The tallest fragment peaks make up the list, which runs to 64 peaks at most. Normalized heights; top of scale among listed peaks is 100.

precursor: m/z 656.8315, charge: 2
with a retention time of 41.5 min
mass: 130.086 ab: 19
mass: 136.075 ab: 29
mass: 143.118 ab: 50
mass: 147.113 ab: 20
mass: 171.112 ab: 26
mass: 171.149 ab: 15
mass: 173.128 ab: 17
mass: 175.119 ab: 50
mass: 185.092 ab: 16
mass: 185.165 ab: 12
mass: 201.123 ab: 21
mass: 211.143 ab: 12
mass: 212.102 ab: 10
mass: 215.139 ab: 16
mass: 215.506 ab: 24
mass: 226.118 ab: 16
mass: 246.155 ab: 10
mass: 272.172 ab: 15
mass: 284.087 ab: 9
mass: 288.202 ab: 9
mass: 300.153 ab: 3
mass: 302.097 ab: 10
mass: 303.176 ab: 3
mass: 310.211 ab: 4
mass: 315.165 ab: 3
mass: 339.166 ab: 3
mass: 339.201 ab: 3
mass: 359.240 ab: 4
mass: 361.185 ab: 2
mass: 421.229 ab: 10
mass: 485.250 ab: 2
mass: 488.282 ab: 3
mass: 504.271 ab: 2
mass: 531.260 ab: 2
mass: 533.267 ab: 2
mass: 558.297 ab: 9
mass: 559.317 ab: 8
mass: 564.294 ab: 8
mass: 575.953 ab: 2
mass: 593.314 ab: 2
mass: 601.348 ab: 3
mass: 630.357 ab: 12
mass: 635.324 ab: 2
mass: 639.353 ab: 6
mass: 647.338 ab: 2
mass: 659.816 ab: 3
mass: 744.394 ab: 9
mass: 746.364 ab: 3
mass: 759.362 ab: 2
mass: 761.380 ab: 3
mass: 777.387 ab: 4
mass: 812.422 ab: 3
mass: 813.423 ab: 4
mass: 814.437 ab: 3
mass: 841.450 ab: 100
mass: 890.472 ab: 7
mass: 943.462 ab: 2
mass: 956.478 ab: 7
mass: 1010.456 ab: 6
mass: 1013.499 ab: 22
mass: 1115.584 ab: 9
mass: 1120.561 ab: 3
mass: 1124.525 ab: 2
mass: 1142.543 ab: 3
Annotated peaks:
m/z 143.118: a2
m/z 171.112: b2
m/z 175.119: y1
m/z 212.102: internal PN
m/z 246.155: y2
m/z 284.087: internal EGD-H2O
m/z 300.153: b3
m/z 302.097: internal EGD
m/z 339.166: b4-H2O
m/z 359.240: y3
m/z 421.229: y8++
m/z 488.282: y4
m/z 559.317: y5
m/z 630.357: y6
m/z 744.394: y7
m/z 841.450: y8
m/z 956.478: y9
m/z 1013.499: y10
m/z 1124.525: y11-H2O
m/z 1142.543: y11
Best hit: GLEGDPNAAQ(+0.98)LAR (prob. 0.99)
Modifications: deamidation on Q10; Error: +5.0 ppm; Share of listed intensity explained: 50%; Bonds covered: 11 of 12; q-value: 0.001

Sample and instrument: The peptides result from digestion with trypsin. Spectra from Q Exactive.